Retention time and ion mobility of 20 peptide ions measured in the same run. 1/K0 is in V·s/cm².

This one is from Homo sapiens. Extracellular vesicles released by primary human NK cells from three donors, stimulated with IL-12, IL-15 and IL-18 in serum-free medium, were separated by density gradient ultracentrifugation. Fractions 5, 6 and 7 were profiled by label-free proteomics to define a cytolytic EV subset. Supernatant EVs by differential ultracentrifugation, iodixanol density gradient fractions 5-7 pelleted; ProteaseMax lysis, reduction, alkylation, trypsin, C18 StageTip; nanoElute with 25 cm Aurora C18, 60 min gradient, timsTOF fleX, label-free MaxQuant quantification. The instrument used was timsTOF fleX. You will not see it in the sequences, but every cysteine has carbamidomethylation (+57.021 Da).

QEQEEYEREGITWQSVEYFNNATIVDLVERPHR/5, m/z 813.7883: 46.1 min, 1/K0 0.970
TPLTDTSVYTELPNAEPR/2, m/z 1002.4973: 32.1 min, 1/K0 1.173
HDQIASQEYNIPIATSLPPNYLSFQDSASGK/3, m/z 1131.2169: 44.8 min, 1/K0 1.107
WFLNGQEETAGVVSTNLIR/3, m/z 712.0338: 43.5 min, 1/K0 0.995
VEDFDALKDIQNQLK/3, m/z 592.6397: 35.3 min, 1/K0 0.890
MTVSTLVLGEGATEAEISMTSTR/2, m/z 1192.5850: 44.5 min, 1/K0 1.250
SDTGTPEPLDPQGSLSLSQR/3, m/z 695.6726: 29.4 min, 1/K0 0.934
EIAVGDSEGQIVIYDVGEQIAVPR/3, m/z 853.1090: 48.8 min, 1/K0 1.085
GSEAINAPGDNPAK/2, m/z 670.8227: 10.7 min, 1/K0 0.967
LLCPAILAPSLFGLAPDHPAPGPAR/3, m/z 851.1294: 52.4 min, 1/K0 1.148
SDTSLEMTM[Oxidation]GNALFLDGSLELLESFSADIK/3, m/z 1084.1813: 65.3 min, 1/K0 1.169
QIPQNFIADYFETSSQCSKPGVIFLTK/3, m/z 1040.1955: 51.4 min, 1/K0 1.132
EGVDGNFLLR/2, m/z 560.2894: 28.6 min, 1/K0 0.873
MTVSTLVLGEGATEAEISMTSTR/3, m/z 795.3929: 44.5 min, 1/K0 1.044
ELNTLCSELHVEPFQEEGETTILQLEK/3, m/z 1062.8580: 47.8 min, 1/K0 1.101
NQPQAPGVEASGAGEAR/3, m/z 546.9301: 11.4 min, 1/K0 0.851
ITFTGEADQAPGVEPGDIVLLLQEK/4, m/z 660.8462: 54.9 min, 1/K0 0.960
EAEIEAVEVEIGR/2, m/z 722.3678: 30.7 min, 1/K0 1.049
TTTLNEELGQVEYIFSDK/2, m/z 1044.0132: 50.9 min, 1/K0 1.214
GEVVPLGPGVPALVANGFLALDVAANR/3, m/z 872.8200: 62.1 min, 1/K0 1.140